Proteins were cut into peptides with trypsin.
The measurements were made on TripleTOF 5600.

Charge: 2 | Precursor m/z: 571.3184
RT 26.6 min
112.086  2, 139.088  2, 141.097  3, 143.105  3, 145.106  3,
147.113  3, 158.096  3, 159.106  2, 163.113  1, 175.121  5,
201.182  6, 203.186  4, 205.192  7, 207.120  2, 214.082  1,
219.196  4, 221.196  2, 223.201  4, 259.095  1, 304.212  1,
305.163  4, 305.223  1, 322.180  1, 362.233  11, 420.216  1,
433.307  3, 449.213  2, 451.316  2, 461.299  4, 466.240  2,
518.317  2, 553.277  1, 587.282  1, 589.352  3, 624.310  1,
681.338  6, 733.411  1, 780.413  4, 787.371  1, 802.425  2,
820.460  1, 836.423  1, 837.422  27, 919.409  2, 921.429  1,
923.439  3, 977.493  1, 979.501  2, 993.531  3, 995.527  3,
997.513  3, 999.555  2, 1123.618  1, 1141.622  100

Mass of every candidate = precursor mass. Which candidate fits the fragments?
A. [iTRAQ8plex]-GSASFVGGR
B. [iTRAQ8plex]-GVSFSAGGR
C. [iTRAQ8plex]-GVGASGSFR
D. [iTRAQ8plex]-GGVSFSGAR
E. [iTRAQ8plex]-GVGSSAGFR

Chosen: C ([iTRAQ8plex]-GVGASGSFR). Totals of matched b and y ions: 3 for A, 5 for B, 12 for C, 5 for D and 8 for E.

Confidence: 99%
Ion assignments:
imm R-NH3 112.086
y1 175.121
y2-NH3 305.163
b1 362.233
a2 433.307
y4-NH3 449.213
b2 461.299
y4 466.240
b3 518.317
y5 553.277
b4 589.352
y6 624.310
y7 681.338
b6 733.411
y8 780.413
b7-H2O 802.425
b7 820.460
precursor 1141.622